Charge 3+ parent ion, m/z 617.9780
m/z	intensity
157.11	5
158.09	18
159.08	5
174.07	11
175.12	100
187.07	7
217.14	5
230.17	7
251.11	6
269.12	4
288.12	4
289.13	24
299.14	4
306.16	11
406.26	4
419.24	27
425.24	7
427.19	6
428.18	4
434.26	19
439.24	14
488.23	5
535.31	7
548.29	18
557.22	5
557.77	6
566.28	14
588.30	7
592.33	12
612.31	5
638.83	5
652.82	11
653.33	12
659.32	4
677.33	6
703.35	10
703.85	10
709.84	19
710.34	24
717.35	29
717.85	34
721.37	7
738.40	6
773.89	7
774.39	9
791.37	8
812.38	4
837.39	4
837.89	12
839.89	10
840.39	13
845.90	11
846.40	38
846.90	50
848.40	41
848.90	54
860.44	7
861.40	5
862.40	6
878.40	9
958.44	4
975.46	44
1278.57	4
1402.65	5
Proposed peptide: (tmtpro)-ETGERPSNEEIMR
Est. probability: 0.99
PTMs: a TMTpro tag on the N-terminus; Molecular formula: C69[13C]7H127N21[15N]2O28S; Calculated mass: 1850.9117 Da; Precursor error: +0.2 ppm; Share of listed intensity explained: 62%; Cleavages seen: 12 of 12; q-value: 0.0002; From protein: Mitochondrial proton/calcium exchanger protein (Letm1, Q5XIN6); Location: 294-306; Observed mass: 1850.912 Da; Residues the ladder does not order: none
Fragment annotation: 175.12 (y1) | 975.46 (y8) | 717.85 (b10++ M+1) | 717.35 (b10++) | 419.24 (y3) | 289.13 (y2-NH3) | 710.34 (y12++ M+1) | 434.26 (b1) | 709.84 (y12++) | 158.09 (y1-NH3) | 548.29 (y4) | 439.24 (b5++) | 566.28 (y9++) | 592.33 (b3) | 653.33 (b9++ M+1) | 652.82 (b9++) | 306.16 (y2) | 878.40 (y7) | 774.39 (b11++ M+1) | 791.37 (y6) | 773.89 (b11++) | 187.07 (internal GE) | 721.37 (b4) | 860.44 (b5-NH3) | 535.31 (b2) | 588.30 (b8++) | 677.33 (y5) | 557.77 (y9-NH3++) | 557.22 (internal PSNEE) | 488.23 (y8++) | 159.08 (internal TG) | 612.31 (precursor-NH3+++) | 157.11 (y1-H2O) | 406.26 (a1) | 659.32 (y11++) | 428.18 (internal PSNE) | 288.12 (internal TGE) | 299.14 (internal PSN)

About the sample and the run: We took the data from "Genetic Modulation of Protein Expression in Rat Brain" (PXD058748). Material from Rattus norvegicus was analysed. Proteolysis: trypsin. The spectra come from Orbitrap Fusion, and fragmentation was by HCD.